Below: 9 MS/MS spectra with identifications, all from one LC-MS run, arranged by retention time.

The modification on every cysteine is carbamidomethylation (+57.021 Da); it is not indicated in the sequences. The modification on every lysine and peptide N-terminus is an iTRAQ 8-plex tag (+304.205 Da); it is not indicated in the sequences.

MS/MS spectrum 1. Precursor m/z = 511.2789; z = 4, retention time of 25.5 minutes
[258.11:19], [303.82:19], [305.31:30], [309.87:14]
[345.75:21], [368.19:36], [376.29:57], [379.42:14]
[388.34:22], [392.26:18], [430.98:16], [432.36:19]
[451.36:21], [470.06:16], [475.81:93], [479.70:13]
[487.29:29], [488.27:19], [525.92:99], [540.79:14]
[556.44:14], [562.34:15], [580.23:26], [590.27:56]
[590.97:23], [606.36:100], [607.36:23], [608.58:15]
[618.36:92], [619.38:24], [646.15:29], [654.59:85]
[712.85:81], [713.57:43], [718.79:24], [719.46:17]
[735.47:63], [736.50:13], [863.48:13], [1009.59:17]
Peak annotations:
y3 +NSR	376.29
y5 +IE	618.36
y5^2+	309.87
y6^2+ +K	525.92
y7^2+ +E	590.27
y8^2+ +Q	654.59
y9^2+ +E	718.79
b1 +S	392.26
b3 +DV	606.36
b4 +E	735.47
b5 +Q	863.48
b7^2+ +EK	712.85
y4-H2O	487.29
b3 13C	607.36
y5 13C	619.38
b4 13C	736.50
Likeliest peptide: SDVEQEKIENSR [0.99]
Calculated monoisotopic mass: 2041.0901 Da
Error: -1.8 ppm
Explained intensity: 58%

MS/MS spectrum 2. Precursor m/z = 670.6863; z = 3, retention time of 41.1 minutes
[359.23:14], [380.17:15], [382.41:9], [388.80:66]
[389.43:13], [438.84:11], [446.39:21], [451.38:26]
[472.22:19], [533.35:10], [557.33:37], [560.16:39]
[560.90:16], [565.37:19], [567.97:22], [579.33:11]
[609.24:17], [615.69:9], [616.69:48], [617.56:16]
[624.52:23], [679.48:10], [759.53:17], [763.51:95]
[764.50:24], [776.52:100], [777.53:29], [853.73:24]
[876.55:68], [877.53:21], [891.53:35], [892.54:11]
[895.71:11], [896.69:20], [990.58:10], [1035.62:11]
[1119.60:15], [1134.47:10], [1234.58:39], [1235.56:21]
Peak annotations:
y1 +K	451.38
y2 +N	565.37
y3 +N	679.48
y4 +P	776.52
y4^2+	388.80
y5 +D	891.53
y5^2+	446.39
y7 +NE	1134.47
y7^2+	567.97
y8^2+ +I	624.52
b2 +CN	579.33
b4 +AI	763.51
b4^2+	382.41
b5 +I	876.55
b5^2+	438.84
b6 +N	990.58
b7 +E	1119.60
b7^2+	560.16
b8 +D	1234.58
y4-NH3	759.53
b4 13C	764.50
y4 13C	777.53
b5 13C	877.53
y5 13C	892.54
b8 13C	1235.56
Likeliest peptide: CNAIINEDPNNK [0.99]
Calculated monoisotopic mass: 2009.0461 Da
Error: -4.5 ppm
Explained intensity: 73%
Source protein: Kinesin-like protein KIF1A (Kif1a, F1M4A4)

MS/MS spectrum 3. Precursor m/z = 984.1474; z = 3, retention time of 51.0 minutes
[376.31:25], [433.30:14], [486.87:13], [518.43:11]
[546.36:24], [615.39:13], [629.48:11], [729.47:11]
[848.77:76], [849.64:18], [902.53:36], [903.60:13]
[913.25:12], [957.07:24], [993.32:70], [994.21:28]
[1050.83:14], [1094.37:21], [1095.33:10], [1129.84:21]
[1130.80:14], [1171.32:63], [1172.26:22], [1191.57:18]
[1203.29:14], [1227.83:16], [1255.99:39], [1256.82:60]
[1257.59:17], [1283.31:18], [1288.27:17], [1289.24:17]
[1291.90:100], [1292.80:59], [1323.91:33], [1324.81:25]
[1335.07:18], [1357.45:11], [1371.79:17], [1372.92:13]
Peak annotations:
y5	615.39
y6 +N	729.47
y8^2+ +SR	486.87
y15^2+	848.77
y16^2+ +E	913.25
y17^2+ +C	993.32
y18^2+ +D	1050.83
y19^2+ +S	1094.37
y20^2+ +A	1129.84
y21^2+ +M[Oxidation]	1203.29
y23^2+ +GI	1288.27
b1 +A	376.31
b2 +G	433.30
b3 +I	546.36
b22^2+	1323.91
y4 or a3	518.43
Likeliest peptide: AGIM[Oxidation]ASDCEPALNQAESRNPTLER [0.99]
Calculated monoisotopic mass: 2949.4227 Da
Error: -0.8 ppm
Explained intensity: 37%
Source protein: Neurochondrin (Ncdn, O35095)

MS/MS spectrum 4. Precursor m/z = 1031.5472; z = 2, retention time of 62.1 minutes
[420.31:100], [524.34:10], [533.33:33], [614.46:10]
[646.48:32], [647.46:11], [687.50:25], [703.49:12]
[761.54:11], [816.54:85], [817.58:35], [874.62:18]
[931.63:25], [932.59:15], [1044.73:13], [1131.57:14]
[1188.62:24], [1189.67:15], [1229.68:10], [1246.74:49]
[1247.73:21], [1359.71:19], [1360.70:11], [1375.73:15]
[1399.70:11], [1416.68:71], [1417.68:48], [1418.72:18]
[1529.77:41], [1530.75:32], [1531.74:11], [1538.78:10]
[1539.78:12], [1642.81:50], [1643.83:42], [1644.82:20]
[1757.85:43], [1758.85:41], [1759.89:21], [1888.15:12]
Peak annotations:
y4	524.34
y5 +Y	687.50
y6 +E	816.54
y9 +ISD	1131.57
y10 +G	1188.62
y12 +GN	1359.71
y13 +G	1416.68
y14 +L	1529.77
y15 +I	1642.81
b1 +D	420.31
b2 +I	533.33
b3 +L	646.48
b4 +G	703.49
b6 +GN	874.62
b7 +G	931.63
b8 +I	1044.73
b10 +SD	1246.74
b11 +E	1375.73
b12 +Y	1538.78
b15 +HVI	1888.15
y13-NH3	1399.70
b10-NH3	1229.68
b3 13C	647.46
y6 13C	817.58
b7 13C	932.59
y10 13C	1189.67
b10 13C	1247.73
y12 13C	1360.70
y13 13C	1417.68
y14 13C	1530.75
b12 13C	1539.78
y15 13C	1643.83
Likeliest peptide: DILGGNGISDEYHVIR [0.99]
Calculated monoisotopic mass: 2061.0798 Da
Error: +0.0 ppm
Explained intensity: 84%
Source protein: Glutaryl-CoA dehydrogenase, mitochondrial (Gcdh, A6IY64)

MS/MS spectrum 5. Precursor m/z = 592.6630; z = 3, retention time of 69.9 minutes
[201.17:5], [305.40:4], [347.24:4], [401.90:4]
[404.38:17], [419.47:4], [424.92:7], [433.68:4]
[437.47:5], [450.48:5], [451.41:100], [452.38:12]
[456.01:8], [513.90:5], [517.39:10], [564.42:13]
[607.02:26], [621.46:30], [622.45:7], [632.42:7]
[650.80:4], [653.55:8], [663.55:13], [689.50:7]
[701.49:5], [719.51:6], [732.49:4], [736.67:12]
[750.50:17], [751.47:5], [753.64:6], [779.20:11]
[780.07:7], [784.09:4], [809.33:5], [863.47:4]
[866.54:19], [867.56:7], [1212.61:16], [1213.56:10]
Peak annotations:
y1 +K	451.41
y2 +L	564.42
y3 +G	621.46
y4 +E	750.50
y5^2+ +C	456.01
b1 +V	404.38
b2 +L	517.39
b3 +D	632.42
b4 +S	719.51
b5 +F	866.54
b5^2+	433.68
b6^2+ +C	513.90
b8 +EG	1212.61
b8^2+	607.02
b9^2+ +L	663.55
y4-H2O	732.49
b4-H2O	701.49
b5-H2O^2+	424.92
y1 13C	452.38
y3 13C	622.45
y4 13C	751.47
b5 13C	867.56
b8 13C	1213.56
Likeliest peptide: VLDSFCEGLK [0.99]
Calculated monoisotopic mass: 1774.9749 Da
Error: -4.3 ppm
Explained intensity: 78%
Source protein: Hemoglobin fetal subunit beta (P02081)

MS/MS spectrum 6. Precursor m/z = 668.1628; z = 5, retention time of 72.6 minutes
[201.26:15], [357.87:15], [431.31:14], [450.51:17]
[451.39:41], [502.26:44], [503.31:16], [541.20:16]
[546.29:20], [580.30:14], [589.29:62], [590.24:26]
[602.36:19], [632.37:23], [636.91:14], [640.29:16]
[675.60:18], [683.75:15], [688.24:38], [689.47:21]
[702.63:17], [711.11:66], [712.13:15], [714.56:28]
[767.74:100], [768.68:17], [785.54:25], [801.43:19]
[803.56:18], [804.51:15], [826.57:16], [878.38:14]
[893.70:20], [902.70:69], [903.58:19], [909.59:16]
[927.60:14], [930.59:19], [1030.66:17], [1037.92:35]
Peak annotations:
y4	502.26
y5 +S	589.29
y6 +V	688.24
y7 +D	803.56
y11^2+	632.37
y16^2+	902.70
b6^2+	640.29
b7^2+ +A	675.60
b8^2+ +A	711.11
b9^2+ +L	767.74
b14^2+	1037.92
y4 13C	503.31
y5 13C	590.24
Likeliest peptide: YKPAPLAALPNTLDPAEYDVSPETR [0.90]
Calculated monoisotopic mass: 3335.7863 Da
Error: -2.6 ppm
Explained intensity: 52%

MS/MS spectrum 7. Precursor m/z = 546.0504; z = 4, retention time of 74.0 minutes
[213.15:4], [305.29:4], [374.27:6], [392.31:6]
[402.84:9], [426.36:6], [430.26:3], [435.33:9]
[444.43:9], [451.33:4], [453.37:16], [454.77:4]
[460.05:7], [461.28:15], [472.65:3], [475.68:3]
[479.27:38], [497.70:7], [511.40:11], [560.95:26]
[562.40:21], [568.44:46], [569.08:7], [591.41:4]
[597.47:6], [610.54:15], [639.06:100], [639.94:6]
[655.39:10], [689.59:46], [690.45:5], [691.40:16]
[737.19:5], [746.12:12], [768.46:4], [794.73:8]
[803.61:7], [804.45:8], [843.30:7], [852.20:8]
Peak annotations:
y3 +LRR	444.43
y8^2+	511.40
y9^2+ +V	560.95
y10^2+ +V	610.54
y11^2+ +G	639.06
y12^2+ +T	689.59
y13^2+ +L	746.12
y15^2+ +PD	852.20
y15^3+	568.44
b1 +S	392.31
b2 +S	479.27
b4 +PD	691.40
b5 +L	804.45
b5^2+	402.84
b6^2+ +T	453.37
b2-H2O	461.28
a2	451.33
Likeliest peptide: SSPDLTGVVAVYEDLRR [0.99]
Calculated monoisotopic mass: 2180.1744 Da
Error: -0.9 ppm
Explained intensity: 72%
Source protein: Target of myb1 homolog (Chicken), isoform CRA_a (Tom1, A6JY95)

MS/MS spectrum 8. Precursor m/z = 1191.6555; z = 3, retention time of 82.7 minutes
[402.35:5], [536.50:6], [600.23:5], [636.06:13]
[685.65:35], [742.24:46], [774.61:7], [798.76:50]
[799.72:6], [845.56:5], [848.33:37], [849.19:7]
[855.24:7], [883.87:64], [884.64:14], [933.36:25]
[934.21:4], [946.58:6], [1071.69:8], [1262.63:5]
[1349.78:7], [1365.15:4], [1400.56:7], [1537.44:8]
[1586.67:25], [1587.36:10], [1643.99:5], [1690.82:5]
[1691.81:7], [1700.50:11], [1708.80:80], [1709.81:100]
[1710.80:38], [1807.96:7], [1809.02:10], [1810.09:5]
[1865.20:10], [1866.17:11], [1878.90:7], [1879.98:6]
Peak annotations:
y3 +NLR	402.35
y6 +CLV	774.61
y7 +A	845.56
y8 +T	946.58
y11 +STQ	1262.63
y12 +S	1349.78
y15 +PDF	1708.80
y15^2+	855.24
y16 +V	1807.96
y17 +A	1878.90
b7	1071.69
b7^2+	536.50
b9^2+ +QA	636.06
b10^2+ +V	685.65
b11^2+ +L	742.24
b12^2+ +L	798.76
b13^2+ +V	848.33
b14^2+ +A	883.87
b15 +V	1865.20
b15^2+	933.36
b24^2+	1400.56
b27^2+ +CLV	1586.67
y15 13C	1709.81
b15 13C	1866.17
y17 13C	1879.98
Likeliest peptide: VIRGPEDQAVLLVAVPDFSSTQTACLVNLR [0.90]
Calculated monoisotopic mass: 3571.9339 Da
Error: +3.0 ppm
Explained intensity: 81%
Source protein: DNA polymerase delta subunit 2 (Pold2, Q6AXY4)

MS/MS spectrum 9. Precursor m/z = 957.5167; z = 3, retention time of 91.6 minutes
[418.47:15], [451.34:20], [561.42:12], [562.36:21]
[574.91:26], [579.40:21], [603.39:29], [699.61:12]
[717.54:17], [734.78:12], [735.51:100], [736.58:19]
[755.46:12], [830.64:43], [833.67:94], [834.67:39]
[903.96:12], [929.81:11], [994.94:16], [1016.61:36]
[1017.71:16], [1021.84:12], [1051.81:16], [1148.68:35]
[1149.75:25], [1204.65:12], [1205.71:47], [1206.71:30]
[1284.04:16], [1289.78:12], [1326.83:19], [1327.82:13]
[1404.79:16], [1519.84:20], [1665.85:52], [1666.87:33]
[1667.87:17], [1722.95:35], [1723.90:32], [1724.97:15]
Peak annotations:
y1 +K	451.34
y2 +Q	579.40
y4 +GV	735.51
y7 +GCV	1051.81
y8 +P	1148.68
y8^2+	574.91
y9 +G	1205.71
y9^2+	603.39
b1 +I	418.47
b4 +LSV	717.54
b5 +I	830.64
b7 +GE	1016.61
b9 +CL	1289.78
b10 +D	1404.79
b12 +NF	1665.85
b12^2+	833.67
b13 +G	1722.95
y2-H2O	561.42
y2-NH3	562.36
b4-H2O	699.61
y4 13C	736.58
b7 13C	1017.71
y8 13C	1149.75
y9 13C	1206.71
b12 13C	1666.87
b13 13C	1723.90
Likeliest peptide: ILSVIGECLDNFGPGCVGVQK [0.99]
Calculated monoisotopic mass: 2869.5291 Da
Error: -0.3 ppm
Explained intensity: 78%
Source protein: Mitochondrial poly(A) polymerase (Mtpap, D3ZPN5)

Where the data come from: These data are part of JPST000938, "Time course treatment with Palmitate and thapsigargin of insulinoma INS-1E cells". Organism of origin: Rattus rattus. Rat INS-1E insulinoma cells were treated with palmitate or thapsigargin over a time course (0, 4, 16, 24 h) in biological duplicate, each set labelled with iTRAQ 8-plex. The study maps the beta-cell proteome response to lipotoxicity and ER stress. Experimental condition: material: INS-1E insulinoma cells; strain: INS-1E. The peptides result from digestion with trypsin. Spectra were acquired by CID fragmentation; the instrument was LTQ Orbitrap Velos. Fragment tolerance: 0.5 m/z.